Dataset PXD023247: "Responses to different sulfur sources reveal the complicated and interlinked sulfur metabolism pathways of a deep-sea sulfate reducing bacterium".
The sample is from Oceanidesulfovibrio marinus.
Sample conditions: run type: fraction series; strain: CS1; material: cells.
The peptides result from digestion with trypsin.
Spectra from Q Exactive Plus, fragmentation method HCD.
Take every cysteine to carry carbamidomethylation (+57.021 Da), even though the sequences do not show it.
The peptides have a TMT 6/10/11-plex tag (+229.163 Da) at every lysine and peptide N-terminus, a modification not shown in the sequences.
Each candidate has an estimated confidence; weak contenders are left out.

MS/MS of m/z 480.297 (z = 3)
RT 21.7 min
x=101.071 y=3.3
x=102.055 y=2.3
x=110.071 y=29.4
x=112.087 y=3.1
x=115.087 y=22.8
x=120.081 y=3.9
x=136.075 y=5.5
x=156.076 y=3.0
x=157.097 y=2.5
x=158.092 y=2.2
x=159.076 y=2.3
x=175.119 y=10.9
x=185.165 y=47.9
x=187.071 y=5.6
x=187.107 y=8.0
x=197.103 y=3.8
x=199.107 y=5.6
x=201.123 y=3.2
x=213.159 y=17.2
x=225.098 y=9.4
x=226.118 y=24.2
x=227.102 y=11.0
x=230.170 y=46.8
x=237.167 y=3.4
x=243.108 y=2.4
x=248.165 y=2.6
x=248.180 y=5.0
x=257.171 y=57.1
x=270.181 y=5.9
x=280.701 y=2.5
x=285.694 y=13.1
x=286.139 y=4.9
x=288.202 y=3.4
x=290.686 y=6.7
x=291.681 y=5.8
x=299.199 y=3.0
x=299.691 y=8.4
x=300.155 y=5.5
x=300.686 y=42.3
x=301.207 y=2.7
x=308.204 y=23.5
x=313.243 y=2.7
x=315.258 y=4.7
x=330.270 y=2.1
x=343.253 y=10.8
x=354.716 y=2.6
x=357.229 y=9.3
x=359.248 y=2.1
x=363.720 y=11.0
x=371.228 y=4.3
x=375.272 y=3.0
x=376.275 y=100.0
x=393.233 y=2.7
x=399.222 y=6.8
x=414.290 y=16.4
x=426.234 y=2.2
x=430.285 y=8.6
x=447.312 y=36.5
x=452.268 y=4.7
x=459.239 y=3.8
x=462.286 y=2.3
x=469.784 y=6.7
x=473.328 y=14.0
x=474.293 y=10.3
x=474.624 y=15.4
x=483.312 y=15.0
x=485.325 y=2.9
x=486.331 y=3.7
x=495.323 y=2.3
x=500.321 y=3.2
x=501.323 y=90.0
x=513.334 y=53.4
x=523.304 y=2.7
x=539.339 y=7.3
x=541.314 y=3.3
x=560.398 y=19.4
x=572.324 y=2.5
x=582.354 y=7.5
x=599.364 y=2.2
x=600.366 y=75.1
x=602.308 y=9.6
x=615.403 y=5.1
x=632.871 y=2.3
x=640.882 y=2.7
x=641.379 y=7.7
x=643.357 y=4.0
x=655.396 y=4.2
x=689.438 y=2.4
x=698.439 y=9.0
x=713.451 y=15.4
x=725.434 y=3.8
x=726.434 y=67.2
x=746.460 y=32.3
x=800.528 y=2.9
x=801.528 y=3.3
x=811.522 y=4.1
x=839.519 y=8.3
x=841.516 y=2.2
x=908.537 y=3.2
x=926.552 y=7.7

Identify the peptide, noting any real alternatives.
IASPQISHK [0.99]

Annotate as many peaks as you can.
y1 +K = 376.275, y2 +H = 513.334, y2++ = 257.171, y3 +S = 600.366, y3++ = 300.686, y4 +I = 713.451, y4++ = 357.229, y5 +Q = 841.516, y6++ +P = 469.784, b1 +I = 343.253, b2 +A = 414.290, b3 +S = 501.323, b5 +PQ = 726.434, b6 +I = 839.519, b7 +S = 926.552, y1-NH3 = 359.248, y2-H2O = 495.323, y3-H2O = 582.354, y3-H2O++ = 291.681, b3-H2O = 483.312, b7-H2O = 908.537, b8-H2O++ = 523.304, a1 = 315.258, a3 = 473.328, a5 = 698.439, a6 = 811.522, parent-H2O+++ = 474.293, parent-NH3+++ = 474.624, internal AS = 159.076, internal SH-CO = 197.103, internal IS = 201.123, internal SH = 225.098, internal PQ = 226.118, internal SPQI = 426.234, imm Q = 101.071, imm H = 110.071, cleaved tag = 230.170

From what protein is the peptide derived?
CoA-binding protein (E8L03_07870, A0ABX6NE19), residues 530 to 538; it is shared, with other genes numbering 1.

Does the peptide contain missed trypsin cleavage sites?
No missed sites.